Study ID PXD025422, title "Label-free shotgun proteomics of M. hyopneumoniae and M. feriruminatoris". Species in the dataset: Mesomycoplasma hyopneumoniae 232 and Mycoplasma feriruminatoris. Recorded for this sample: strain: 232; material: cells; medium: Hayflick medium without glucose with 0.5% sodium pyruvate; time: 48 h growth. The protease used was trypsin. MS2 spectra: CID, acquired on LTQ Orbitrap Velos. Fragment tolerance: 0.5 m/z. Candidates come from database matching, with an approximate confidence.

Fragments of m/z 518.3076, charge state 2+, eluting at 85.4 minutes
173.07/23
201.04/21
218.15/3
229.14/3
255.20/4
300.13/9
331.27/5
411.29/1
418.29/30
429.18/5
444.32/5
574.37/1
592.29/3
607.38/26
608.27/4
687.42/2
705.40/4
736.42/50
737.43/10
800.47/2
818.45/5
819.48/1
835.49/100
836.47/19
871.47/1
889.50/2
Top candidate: SLVEYILAK [high]
Formula: C49H82N10O14
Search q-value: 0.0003
Source protein: Probable cytosol aminopeptidase (pepA, Q600J3)
Position in protein: 449-457
Species: Mesomycoplasma hyopneumoniae
Observed mass: 1034.601 Da
Peaks accounted for: 218.15 -> y_2; 331.27 -> y_3; 444.32 -> y_4; 607.38 -> y_5; 736.42 -> y_6; 835.49 -> y_7; 418.29 -> y_7²⁺; 201.04 -> b_2; 300.13 -> b_3; 429.18 -> b_4; 592.29 -> b_5; 705.40 -> b_6; 889.50 -> b_8; 411.29 -> b_4-H2O; 574.37 -> b_5-H2O; 687.42 -> b_6-H2O; 800.47 -> b_7-H2O; 871.47 -> b_8-H2O; 173.07 -> a_2; 608.27 -> y_5+i; 737.43 -> y_6+i; 836.47 -> y_7+i